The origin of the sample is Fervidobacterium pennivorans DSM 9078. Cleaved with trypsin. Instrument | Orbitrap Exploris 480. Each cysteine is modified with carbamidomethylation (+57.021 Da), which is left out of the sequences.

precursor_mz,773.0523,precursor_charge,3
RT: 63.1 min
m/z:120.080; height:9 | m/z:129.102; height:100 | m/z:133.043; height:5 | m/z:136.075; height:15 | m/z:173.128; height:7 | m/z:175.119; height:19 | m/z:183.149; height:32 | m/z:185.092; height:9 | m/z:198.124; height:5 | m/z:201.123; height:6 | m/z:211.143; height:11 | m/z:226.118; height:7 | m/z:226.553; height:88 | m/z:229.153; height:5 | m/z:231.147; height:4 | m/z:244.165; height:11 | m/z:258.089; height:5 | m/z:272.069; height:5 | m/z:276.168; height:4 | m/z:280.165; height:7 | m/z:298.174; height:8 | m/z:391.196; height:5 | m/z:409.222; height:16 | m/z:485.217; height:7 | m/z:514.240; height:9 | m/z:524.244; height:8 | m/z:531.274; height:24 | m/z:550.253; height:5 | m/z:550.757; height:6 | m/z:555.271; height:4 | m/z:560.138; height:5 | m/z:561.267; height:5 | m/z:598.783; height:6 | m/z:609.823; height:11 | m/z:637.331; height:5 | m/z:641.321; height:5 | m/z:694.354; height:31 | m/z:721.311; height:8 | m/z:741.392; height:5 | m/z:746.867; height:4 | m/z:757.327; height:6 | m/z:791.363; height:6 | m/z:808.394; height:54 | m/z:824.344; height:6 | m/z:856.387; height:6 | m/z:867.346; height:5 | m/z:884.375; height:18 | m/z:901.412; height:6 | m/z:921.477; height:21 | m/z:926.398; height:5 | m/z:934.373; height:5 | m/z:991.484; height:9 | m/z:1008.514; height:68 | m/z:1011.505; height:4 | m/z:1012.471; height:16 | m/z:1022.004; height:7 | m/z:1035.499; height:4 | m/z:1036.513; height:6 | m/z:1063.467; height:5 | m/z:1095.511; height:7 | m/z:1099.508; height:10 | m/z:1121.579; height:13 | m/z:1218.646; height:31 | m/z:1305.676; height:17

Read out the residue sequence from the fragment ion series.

Converting the precursor at m/z 773.0523 (3+) to neutral mass gives 2316.135 Da.

We read the y series from the C-terminus, starting from water plus a proton (19.018):
y1 175.119: +156.101 = R
y3 409.222: +234.103 = a gap consistent with A + Y, or F + S, or H + P
y4 524.244: +115.022 = D
y5 637.331: +113.087 = L/I
y6 694.354: +57.023 = G
y7 808.394: +114.040 = N
y8 921.477: +113.083 = L/I
y9 1008.514: +87.037 = S
y10 1121.579: +113.065 = L/I
y11 1218.646: +97.067 = P
y12 1305.676: +87.030 = S
From: last y ion; to: whole peptide (MH+); difference: 1011.47 = a gap (residues unknown)

The b ions, taken from the N-terminus, build up from a proton (1.007):
b2 276.168: +275.161 = a gap consistent with F + K
b3 391.196: +115.028 = D
b? 721.311: +330.115 = a gap (residues unknown)
b? 884.375: +163.064 = Y
b? 1012.471: +128.096 = K
b? 1099.508: +87.037 = S

The steps fix (275.161 Da)D(330.115 Da)YKSPLSLNGLD(234.103 Da)R, where a mass stands for residues that they leave open. Read L as L or I.

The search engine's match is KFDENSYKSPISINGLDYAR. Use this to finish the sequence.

- KF: calculated 275.163, observed 275.161
- ENS: calculated 330.118, observed 330.115
- YA: calculated 234.100, observed 234.103
Peptide mass: 2316.139 Da (calculated).

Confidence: 0.99
Peaks accounted for: 120.080 F immonium, 136.075 Y immonium, 173.128 int IS-CO, 175.119 y1, 183.149 int PI-CO, 185.092 int SP, 201.123 int IS, 211.143 int PI, 276.168 b2, 280.165 int SPI-H2O, 298.174 int SPI, 391.196 b3, 409.222 y3, 524.244 y4, 550.253 b9²⁺, 550.757 b9²⁺ isotope, 598.783 b10²⁺, 609.823 y11²⁺, 637.331 y5, 694.354 y6, 721.311 b6, 746.867 b13-NH3²⁺, 791.363 y7-NH3, 808.394 y7, 856.387 a7, 867.346 b7-NH3, 884.375 b7, 921.477 y8, 991.484 y9-NH3, 1008.514 y9, 1012.471 b8, 1036.513 b18²⁺, 1099.508 b9, 1121.579 y10, 1218.646 y11, 1305.676 y12